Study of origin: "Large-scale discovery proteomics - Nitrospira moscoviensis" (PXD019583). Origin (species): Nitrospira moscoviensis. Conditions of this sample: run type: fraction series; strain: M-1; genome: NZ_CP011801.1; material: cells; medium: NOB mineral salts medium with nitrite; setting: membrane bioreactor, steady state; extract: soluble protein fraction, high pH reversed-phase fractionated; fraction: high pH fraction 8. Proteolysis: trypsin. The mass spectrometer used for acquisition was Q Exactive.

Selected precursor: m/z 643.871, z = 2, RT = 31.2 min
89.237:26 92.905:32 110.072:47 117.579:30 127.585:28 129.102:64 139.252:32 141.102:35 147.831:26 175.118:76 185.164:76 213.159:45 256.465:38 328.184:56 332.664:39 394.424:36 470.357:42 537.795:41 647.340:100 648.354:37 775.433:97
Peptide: VLDALKGNTVTR
Estimated probability: 90%
Modifications: none
Bonds covered: 5 of 11
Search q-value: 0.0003
Precursor neutral mass: 1285.727 Da
Order not shown by the fragments: V1-L2, A4-L5, G7-T11
Interpreted peaks:
175.118 → y1
185.164 → a2
213.159 → b2
328.184 → b3
537.795 → y10++
647.340 → y6
775.433 → y7